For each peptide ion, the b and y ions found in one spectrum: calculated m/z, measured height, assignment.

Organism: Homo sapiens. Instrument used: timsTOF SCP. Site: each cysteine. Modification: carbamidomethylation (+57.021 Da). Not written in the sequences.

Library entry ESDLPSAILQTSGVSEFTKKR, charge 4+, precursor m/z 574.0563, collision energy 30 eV
700.315,100 = b7;620.338,96 = y11 2+;332.109,79 = b3;684.367,68 = y12 2+;
526.298,60 = y9 2+;569.814,54 = y10 2+;629.278,53 = b6;832.970,51 = y15 2+;
448.253,42 = y7 2+;532.357,41 = y4;679.425,41 = y5;340.216,38 = y5 2+;
740.910,37 = y13 2+;431.309,36 = y3;445.193,34 = b4;1051.589,32 = y9;
895.500,27 = y7;808.468,26 = y6;813.399,26 = b8;303.214,25 = y2;
497.788,18 = y8 2+;994.568,16 = y8;926.483,13 = b9;797.452,7 = y14 2+

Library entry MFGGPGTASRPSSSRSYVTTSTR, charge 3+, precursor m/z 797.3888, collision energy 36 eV
914.458,100 = y8;622.815,71 = y11 2+;565.294,60 = y5;863.902,54 = b17 2+;
714.857,53 = y13 2+;393.159,38 = b4;279.116,35 = b2;664.362,31 = y6;
414.217,25 = y7 2+;913.436,21 = b18 2+

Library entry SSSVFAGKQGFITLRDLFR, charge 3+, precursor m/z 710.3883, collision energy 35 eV
811.462,100 = y14 2+;619.356,83 = y10 2+;747.433,65 = y12 2+;683.385,63 = y11 2+;
262.103,62 = b3;706.399,60 = y5;892.452,60 = b9;775.944,57 = y13 2+;
475.241,55 = b10 2+;884.996,52 = y15 2+;790.433,50 = b15 2+;361.172,48 = b4;
978.023,48 = b18 2+;764.394,44 = b8;934.531,40 = y16 2+;460.769,34 = y7 2+;
550.298,33 = y4;712.383,31 = b14 2+;435.271,30 = y3;508.240,22 = b5

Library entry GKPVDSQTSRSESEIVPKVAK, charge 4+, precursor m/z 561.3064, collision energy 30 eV
542.366,100 = y5;321.221,70 = y6 2+;754.519,70 = y7;680.329,69 = b13 2+;
572.291,57 = b11 2+;636.813,55 = b12 2+;271.687,54 = y5 2+;283.176,52 = b3;
317.218,47 = y3;641.434,47 = y6;382.245,46 = b4;873.473,45 = y16 2+;
445.313,34 = y4;813.410,31 = b8;980.521,19 = y18 2+